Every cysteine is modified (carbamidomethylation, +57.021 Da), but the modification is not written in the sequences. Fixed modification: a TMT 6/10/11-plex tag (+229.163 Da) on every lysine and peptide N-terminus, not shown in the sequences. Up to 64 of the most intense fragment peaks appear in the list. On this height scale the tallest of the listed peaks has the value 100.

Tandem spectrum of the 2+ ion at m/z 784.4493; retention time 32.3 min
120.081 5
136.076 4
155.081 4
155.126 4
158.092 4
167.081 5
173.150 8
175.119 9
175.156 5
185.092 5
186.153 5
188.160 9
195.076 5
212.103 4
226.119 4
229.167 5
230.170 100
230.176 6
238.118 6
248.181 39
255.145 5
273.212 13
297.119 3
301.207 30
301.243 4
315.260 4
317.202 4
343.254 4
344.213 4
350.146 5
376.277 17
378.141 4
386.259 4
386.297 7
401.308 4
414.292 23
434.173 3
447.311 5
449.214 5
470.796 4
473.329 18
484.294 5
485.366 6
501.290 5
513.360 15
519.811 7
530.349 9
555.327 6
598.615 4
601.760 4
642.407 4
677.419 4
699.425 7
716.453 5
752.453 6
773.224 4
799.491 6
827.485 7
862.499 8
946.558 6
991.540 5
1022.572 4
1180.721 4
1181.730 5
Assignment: ALVEGQFM[Oxidation]AK 0.99
Modifications: oxidation on M8 | Chemical formula: C65[13C]8H120N14[15N]2O19S | Theoretical neutral mass: 1566.8845 Da | Error: -0.3 ppm | Matched intensity: 52% | Bonds covered: 8 of 9 | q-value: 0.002 | Protein: Xylulose kinase (Xylb, Q3MIF4) | Residues: 410-419 | Species: Rattus norvegicus | Residues whose order the peaks leave open: F7-M8
Matched peaks: y1+ (376.277), y2+ (447.311), b1+ (301.207), b2+ (414.292), b3+ (513.360), b4+ (642.407), b5+ (699.425), b6+ (827.485), y3-CH4SO+ (530.349), y4-CH4SO+ (677.419), y6-CH4SO+ (862.499), y7-CH4SO+ (991.540), a1+ (273.212), a2+ (386.297), a3+ (485.366), a6+ (799.491), precursor-CH4SO++ (752.453), imm F (120.081), intact tag (230.170)

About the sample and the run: The sample is from Rattus norvegicus. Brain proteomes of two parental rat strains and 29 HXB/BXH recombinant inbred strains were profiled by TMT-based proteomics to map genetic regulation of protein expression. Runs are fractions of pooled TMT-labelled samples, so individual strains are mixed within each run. Recorded for this sample: material: whole brain. Proteins were proteolysed with trypsin. These are HCD spectra acquired on Orbitrap Fusion.